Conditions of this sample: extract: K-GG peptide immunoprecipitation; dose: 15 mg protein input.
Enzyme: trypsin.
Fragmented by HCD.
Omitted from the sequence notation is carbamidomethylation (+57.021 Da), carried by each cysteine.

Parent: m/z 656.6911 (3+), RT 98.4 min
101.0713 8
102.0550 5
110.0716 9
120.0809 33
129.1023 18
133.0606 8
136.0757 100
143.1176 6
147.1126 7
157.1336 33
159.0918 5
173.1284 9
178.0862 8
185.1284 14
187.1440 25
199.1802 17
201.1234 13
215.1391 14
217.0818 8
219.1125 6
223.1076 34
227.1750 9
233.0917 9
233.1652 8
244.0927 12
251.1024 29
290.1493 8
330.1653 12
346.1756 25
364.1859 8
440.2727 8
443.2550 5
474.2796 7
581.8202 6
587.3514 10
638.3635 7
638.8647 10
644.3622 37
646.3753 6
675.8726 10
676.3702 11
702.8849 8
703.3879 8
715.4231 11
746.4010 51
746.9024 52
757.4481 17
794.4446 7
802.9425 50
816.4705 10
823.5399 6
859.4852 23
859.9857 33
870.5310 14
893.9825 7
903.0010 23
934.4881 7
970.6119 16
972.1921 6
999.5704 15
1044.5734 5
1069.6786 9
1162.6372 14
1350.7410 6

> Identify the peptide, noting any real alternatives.
YSILSELYELIGFHRK
How sure: 0.99

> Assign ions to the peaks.
102.0550 Imm-E, 110.0716 Imm-H, 120.0809 Imm-F, 129.1023 y1-H2O, 136.0757 Imm-Y, 147.1126 y1, 173.1284 int(SI-CO), 199.1802 int(IL-CO), 201.1234 int(SI), 217.0818 int(SE), 223.1076 a2, 227.1750 int(IL), 233.0917 b2-H2O, 251.1024 b2, 330.1653 int(LSE), 346.1756 b3-H2O, 364.1859 b3, 440.2727 y3, 581.8202 y9++, 638.3635 y10++, 638.8647 y10++ isotope, 644.3622 y5, 702.8849 y11++, 703.3879 y11++ isotope, 746.4010 y12++, 746.9024 y12++ isotope, 757.4481 y6, 802.9425 y13++, 859.4852 y14++, 859.9857 y14++ isotope, 870.5310 y7, 903.0010 y15++, 999.5704 y8, 1162.6372 y9